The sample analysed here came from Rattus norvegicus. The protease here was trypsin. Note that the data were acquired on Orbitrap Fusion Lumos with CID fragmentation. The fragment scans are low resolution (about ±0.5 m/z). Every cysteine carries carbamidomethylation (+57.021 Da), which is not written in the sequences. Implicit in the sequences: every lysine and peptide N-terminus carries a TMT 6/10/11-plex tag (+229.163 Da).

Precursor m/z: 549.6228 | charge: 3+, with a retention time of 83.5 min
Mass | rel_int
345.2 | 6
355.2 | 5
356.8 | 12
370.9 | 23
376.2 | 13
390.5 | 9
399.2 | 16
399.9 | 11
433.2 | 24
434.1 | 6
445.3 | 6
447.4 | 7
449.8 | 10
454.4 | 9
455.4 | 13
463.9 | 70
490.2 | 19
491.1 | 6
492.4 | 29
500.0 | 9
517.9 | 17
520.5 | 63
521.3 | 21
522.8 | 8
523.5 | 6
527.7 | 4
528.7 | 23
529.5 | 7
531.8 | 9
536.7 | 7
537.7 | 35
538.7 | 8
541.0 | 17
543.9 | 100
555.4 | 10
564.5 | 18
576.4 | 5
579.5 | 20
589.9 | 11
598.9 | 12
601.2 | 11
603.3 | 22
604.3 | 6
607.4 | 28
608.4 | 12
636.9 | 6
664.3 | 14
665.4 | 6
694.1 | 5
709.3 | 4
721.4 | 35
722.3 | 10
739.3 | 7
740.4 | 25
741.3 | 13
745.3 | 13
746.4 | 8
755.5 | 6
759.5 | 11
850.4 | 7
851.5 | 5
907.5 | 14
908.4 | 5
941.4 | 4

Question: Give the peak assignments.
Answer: 376.2 (y1 +K) | 433.2 (y2 +G) | 607.4 (y4 +SS) | 664.3 (y5 +G) | 721.4 (y6 +G) | 850.4 (y7 +E) | 907.5 (y8 +G) | 454.4 (y8++) | 522.8 (y9++ +H) | 579.5 (y10++ +L) | 490.2 (b2 +ME) | 603.3 (b3 +L) | 740.4 (b4 +H) | 370.9 (b4++) | 399.2 (b5++ +G) | 463.9 (b6++ +E) | 492.4 (b7++ +G) | 564.5 (b9++ +GS) | 555.4 (b9-H2O++) | 598.9 (b10-H2O++) | 520.5 (y3 or b8++) | 543.9 (parent-H2O+++) | 434.1 (y2 13C) | 491.1 (b2 13C) | 604.3 (b3 13C) | 608.4 (y4 13C) | 665.4 (y5 13C) | 741.3 (b4 13C) | 851.5 (y7 13C)

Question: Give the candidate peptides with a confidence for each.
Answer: MELHGEGGSSGK (99%)

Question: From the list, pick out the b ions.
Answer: b2, b3, b4, b5, b6, b7 and b9.